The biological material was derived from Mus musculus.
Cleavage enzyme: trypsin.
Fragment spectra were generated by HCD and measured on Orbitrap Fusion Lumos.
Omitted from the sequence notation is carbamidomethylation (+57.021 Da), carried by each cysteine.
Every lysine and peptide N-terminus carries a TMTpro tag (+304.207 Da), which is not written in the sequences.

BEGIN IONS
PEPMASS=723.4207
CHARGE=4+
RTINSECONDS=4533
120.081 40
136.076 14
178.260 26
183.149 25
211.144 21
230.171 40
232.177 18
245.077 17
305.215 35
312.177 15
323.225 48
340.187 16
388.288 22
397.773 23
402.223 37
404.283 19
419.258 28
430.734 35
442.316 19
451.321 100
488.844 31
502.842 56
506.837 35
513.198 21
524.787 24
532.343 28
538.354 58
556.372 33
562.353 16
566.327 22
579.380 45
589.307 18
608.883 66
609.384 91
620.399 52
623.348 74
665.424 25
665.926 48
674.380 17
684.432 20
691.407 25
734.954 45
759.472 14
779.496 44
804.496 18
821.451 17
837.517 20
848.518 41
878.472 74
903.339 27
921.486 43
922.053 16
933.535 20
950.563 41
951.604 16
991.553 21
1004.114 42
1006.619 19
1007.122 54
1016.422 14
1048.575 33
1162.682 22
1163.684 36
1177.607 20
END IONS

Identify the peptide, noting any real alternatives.
NFGPTGIGFGGLTQQVEKK (confidence 99%)

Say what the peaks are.
120.081 immonium F, 305.215 intact tag, 419.258 b1, 442.316 y2^2+, 451.321 y1, 506.837 y3^2+, 556.372 y4^2+, 566.327 b2, 620.399 y5^2+, 623.348 b3, 684.432 y6^2+, 734.954 y7^2+, 821.451 b5, 848.518 y10^2+, 878.472 b6, 922.053 y11^2+, 950.563 y12^2+, 991.553 b7, 1048.575 b8